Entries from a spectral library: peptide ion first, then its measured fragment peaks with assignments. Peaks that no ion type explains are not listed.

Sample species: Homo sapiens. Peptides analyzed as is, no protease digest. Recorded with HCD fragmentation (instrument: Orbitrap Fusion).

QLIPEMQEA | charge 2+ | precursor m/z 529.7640
84.044[69.14](imm(E-H2O)) 86.096[84.67](imm(L/I)) 90.055[32.01](y1+) 101.071[37.94](a1+) 102.055[42.26](imm(E)) 104.053[57.71](imm(M)) 199.108[21.02](int(PE-CO)) 201.087[96.78](y2-H2O+)
214.155[34.16](a2+) 219.098[34.03](y2+) 224.140[26.05](b2-H2O+) 227.103[62.06](int(PE)) 242.150[53.12](b2+) 258.109[21.90](int(QE)) 260.107[17.91](int(MQ)) 329.146[14.04](y3-H2O+)
337.224[29.57](b3-H2O+) 338.207[14.93](b3-NH3+) 347.156[13.65](y3+) 355.234[100.00](b3+) 358.143[24.35](int(PEM)) 389.149[10.24](int(EMQ)) 486.202[34.84](int(PEMQ)) 563.319[20.32](b5-H2O+)
581.330[45.58](b5+) 615.245[36.60](int(PEMQE)) 694.359[10.49](b6-H2O+) 704.292[75.78](y6+) 712.370[39.87](b6+) 840.428[66.36](b7+)
Estimated confidence: 0.99

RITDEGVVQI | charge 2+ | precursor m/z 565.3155
84.044[13.90](imm(E-H2O)) 86.096[40.41](imm(L/I)) 101.071[11.13](imm(Q)) 132.102[17.52](y1+) 228.134[20.32](int(VQ)) 242.150[27.86](y2-H2O+) 243.134[20.65](y2-NH3+) 260.160[26.68](y2+)
359.229[10.82](y3+) 386.203[3.56](b7++) 435.738[23.21](b8++) 469.240[5.09](b4-NH3+) 486.267[16.25](b4+) 499.767[16.85](b9++) 556.307[8.67](precursor-H2O++) 615.309[9.36](b5+)
655.305[3.53](b6-NH3+) 672.331[34.13](b6+) 743.404[41.77](a7+) 771.399[100.00](b7+) 842.472[25.66](a8+) 870.467[78.56](b8+) 998.524[16.56](b9+)
Estimated confidence: 0.99

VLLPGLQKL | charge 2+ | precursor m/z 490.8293
84.044[3.59](imm(Q-NH3)) 84.081[14.49](imm(K-NH3)) 86.096[66.21](imm(L/I)) 101.071[4.17](imm(Q)) 132.102[13.76](y1+) 155.082[15.48](int(PG)) 185.165[56.69](a2+) 213.160[74.37](b2+)
260.197[7.68](y2+) 268.166[12.62](int(LPG)) 326.244[23.49](b3+) 328.211[14.10](y6++) 370.245[4.10](y3-H2O+) 371.229[3.55](y3-NH3+) 384.753[13.15](y7++) 396.225[15.95](int(PGLQ))
524.320[10.77](int(PGLQK)) 558.362[6.23](y5+) 655.415[100.00](y6+) 768.499[36.38](y7+) 881.582[3.41](y8+)
Estimated confidence: 0.99